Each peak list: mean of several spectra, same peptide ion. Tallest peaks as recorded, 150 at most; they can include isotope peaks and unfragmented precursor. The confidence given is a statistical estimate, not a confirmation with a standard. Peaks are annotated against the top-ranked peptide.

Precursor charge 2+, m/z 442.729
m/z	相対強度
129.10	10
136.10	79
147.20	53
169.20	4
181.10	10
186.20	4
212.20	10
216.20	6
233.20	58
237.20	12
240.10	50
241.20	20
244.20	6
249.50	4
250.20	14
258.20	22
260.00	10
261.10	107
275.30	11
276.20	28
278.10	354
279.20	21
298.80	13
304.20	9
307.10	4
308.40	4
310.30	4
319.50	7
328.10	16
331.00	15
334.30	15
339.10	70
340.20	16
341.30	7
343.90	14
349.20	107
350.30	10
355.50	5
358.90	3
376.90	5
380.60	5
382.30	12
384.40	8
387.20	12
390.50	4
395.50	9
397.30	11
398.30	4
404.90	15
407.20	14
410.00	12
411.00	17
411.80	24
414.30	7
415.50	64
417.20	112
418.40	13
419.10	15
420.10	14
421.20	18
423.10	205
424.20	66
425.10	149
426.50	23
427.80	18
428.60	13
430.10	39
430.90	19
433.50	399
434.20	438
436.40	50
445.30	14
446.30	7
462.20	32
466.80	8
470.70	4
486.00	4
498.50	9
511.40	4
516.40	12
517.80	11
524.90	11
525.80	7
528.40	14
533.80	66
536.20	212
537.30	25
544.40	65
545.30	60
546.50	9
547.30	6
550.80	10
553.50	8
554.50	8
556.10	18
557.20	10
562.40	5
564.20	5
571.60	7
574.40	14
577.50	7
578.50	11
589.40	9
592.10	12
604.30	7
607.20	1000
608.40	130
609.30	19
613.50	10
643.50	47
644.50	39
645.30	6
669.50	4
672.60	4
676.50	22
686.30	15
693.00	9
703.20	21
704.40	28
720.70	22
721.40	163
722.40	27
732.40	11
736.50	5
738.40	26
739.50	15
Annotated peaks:
147.20 y(1) +K
276.20 y(2) +E
423.10 y(3) +F
536.20 y(4) +L
607.20 y(5) +A
721.40 y(6) +N
278.10 b(2) +YN
349.20 b(3) +A
462.20 b(4) +L
738.40 b(6) +FE
258.20 y(2)-H2O
704.40 y(6)-NH3
261.10 b(2)-NH3
433.50 p-H2O++
350.30 b(3) isotope
424.20 y(3) isotope
537.30 y(4) isotope
722.40 y(6) isotope
739.50 b(6) isotope
Interpretation: YNALFEK
Est. probability: 0.99
Modifications: none | Molecular formula: C42H61N9O12 | Share of listed intensity explained: 54% | Cleavages seen: 6 of 6 | Order taken from the database: none

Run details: Source species: Schizosaccharomyces pombe. Acquired with CID fragmentation. Expect fragment mass errors of up to 0.5 m/z.